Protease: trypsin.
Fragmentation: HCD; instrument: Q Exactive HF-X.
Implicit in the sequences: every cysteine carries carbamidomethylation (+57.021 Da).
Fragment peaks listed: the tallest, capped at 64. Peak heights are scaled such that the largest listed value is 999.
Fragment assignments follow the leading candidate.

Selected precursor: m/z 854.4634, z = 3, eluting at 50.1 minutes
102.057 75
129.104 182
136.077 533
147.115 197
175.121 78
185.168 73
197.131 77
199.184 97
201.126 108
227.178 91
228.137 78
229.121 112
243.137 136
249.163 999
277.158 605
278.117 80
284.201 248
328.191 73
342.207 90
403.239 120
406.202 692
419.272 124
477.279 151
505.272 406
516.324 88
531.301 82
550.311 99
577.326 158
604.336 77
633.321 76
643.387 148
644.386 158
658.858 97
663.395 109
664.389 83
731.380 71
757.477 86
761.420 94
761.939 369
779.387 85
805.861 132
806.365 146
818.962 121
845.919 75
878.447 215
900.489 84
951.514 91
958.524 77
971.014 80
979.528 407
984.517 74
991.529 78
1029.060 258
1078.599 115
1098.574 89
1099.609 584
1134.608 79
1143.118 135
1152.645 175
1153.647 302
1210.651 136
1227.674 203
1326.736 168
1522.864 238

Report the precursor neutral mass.
2560.368 Da = 3 × (m/z − 1.00728).

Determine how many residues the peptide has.
Length: 23 residues.

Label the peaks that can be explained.
147.115 y1 +K
633.321 y5
761.420 y6 +K
1099.609 y10
550.311 y10(2+)
1227.674 y11 +Q
1326.736 y12 +V
1522.864 y14 +PV
761.939 y14(2+)
818.962 y15(2+) +N
900.489 y16(2+) +Y
979.528 y18(2+) +GT
1029.060 y19(2+) +V
1078.599 y20(2+) +V
1143.118 y21(2+) +E
277.158 b2 +YI
406.202 b3 +E
505.272 b4 +V
604.336 b5 +V
129.104 y1-18
1210.651 y11-17
971.014 y18-17(2+)
1134.608 b21-18(2+)
249.163 a2
477.279 a4
197.131 int. PV
201.126 int. EV-28
228.137 int. VQ
229.121 int. EV
243.137 int. IE
278.117 int. YN
328.191 int. EVV
342.207 int. IEV
102.057 imm. E
136.077 imm. Y

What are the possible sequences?
YIEVVGTYNPVVQPAAVKVEEEK
Match probability: 99%

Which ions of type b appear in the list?
b2, b3, b4 and b5.